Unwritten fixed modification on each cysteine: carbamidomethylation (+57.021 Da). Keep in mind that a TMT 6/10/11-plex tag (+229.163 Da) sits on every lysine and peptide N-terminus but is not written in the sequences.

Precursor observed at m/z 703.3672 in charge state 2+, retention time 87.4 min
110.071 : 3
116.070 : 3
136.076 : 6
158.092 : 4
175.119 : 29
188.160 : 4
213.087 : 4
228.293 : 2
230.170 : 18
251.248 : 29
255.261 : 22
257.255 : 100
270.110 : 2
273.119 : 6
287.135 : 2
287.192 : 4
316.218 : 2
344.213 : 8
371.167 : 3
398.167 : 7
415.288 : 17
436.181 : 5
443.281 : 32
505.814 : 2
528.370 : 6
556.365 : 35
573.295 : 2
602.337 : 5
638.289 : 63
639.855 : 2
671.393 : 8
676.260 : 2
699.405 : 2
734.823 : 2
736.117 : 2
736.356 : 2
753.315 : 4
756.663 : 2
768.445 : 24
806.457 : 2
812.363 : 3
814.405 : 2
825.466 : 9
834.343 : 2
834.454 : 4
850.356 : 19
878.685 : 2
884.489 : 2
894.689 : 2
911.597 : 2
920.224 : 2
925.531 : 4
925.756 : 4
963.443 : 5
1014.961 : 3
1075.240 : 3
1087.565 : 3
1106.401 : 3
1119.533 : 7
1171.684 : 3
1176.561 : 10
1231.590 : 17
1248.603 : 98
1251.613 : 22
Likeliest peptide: GGVLPDGEYNR, probability 99%
Mods: only the fixed ones; Elemental formula: C58[13C]4H97N16[15N]O20; Monoisotopic mass: 1404.7200 Da; Matched intensity: 38%; Backbone bonds with an ion: 8 of 10; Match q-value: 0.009; Protein's organism: Mytilus galloprovincialis; Neutral mass: 1404.720 Da; Peptide ends: one end was not made by the enzyme; Stretches of unproven order: E8-N10
Explained peaks: [(638.289, "y5"), (556.365, "b4"), (443.281, "b3"), (175.119, "y1"), (768.445, "b6"), (230.170, "tag ion"), (415.288, "a3"), (825.466, "b7"), (344.213, "b2"), (1119.533, "y10"), (136.076, "immonium Y"), (528.370, "a4"), (287.192, "b1"), (158.092, "y1-NH3"), (753.315, "y6"), (270.110, "int PDG"), (676.260, "int PDGEYN"), (316.218, "a2")]

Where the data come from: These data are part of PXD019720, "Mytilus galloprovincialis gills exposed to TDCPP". The sample originates from Mytilus galloprovincialis. The sample: run type: fraction series; material: gills; mixed conditions: control, solvent control (acetone) and TDCPP 10 µg/L at 7 and 28 days; extract: high pH reversed-phase peptide fraction; fraction: fraction 2. Digested with trypsin. Spectrometer: LTQ Orbitrap Elite.